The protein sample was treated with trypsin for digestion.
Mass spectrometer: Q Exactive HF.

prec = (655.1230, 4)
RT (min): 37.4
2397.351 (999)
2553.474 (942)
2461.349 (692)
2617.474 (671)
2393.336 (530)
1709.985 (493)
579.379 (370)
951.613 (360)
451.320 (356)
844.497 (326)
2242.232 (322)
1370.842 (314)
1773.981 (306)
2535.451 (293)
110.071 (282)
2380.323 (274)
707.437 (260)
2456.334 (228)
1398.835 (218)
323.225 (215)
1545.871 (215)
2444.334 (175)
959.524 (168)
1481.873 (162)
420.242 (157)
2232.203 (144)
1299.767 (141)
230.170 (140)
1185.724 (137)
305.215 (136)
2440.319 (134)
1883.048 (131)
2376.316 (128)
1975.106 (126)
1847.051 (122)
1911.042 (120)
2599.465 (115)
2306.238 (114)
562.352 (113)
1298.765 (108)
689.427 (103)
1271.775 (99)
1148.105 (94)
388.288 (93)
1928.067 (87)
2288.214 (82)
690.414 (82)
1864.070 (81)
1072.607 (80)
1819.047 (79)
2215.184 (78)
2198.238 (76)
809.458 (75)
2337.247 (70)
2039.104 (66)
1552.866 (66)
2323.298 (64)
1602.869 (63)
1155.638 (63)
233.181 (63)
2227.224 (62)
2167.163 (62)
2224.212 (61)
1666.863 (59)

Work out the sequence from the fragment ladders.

Neutral mass 2616.463 Da (precursor m/z 655.1230, 4+).

Starting from water plus a proton (19.018), the y series reads from the C-terminus:
y1 451.320: +432.302 = K(+304.21)
y2 579.379: +128.059 = Q
y3 707.437: +128.058 = Q
y4 844.497: +137.060 = H
y5 959.524: +115.027 = D
y6 1072.607: +113.083 = L/I
y? 1666.863: +594.256 = unidentified residues
y? 2198.238: +531.375 = perhaps K(+304.21) + V (order unknown)
MH+ minus the last y ion: 419.23 = D with the terminal +304.21

b series read N-terminus first; origin at a proton (1.007):
b1 420.242: +419.235 = D with the terminal +304.21
b3 951.613: +531.371 = perhaps K(+304.21) + V (order unknown)
b5 1185.724: +234.111 = perhaps A + Y, or F + S, or H + P (order unknown)
b6 1299.767: +114.043 = N
b7 1398.835: +99.068 = V
b8 1545.871: +147.036 = M(+15.99)
b10 1773.981: +228.110 = perhaps D + L/I, or E + V, or M + P (order unknown)
b11 1911.042: +137.061 = H
b12 2039.104: +128.062 = Q
b13 2167.163: +128.059 = Q
From the final b ion to the whole peptide (MH+ minus water): 432.30 = K(+304.21)

These singly charged ions give only part of the sequence: [TMTpro]-D{531.371}{234.111}NVM[Oxidation]LDHQQK[TMTpro]. Each L may be isoleucine.

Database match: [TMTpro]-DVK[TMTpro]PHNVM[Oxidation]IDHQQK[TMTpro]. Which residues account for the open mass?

VK[TMTpro] accounts for the 531.371 gap (calc. 531.371).
PH accounts for the 234.111 gap (calc. 234.112).
Its calculated mass is 2616.463 Da, and the precursor gives 2616.463.

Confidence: firm
Fragment matches: 110.071 [H immonium]; 305.215 [intact tag]; 420.242 [b1]; 451.320 [y1]; 562.352 [y2-NH3]; 579.379 [y2]; 689.427 [y3-H2O]; 690.414 [y3-NH3]; 707.437 [y3]; 844.497 [y4]; 951.613 [b3]; 959.524 [y5]; 1072.607 [y6]; 1155.638 [y7-CH4SO]; 1185.724 [b5]; 1271.775 [a6]; 1299.767 [b6]; 1370.842 [a7]; 1398.835 [b7]; 1481.873 [b8-CH4SO]; 1545.871 [b8]; 1602.869 [y11-CH4SO]; 1666.863 [y11]; 1709.985 [b10-CH4SO]; 1773.981 [b10]; 1847.051 [b11-CH4SO]; 1883.048 [a11]; 1911.042 [b11]; 1975.106 [b12-CH4SO]; 2039.104 [b12]; 2167.163 [b13]; 2198.238 [y13]; 2617.474 [precursor]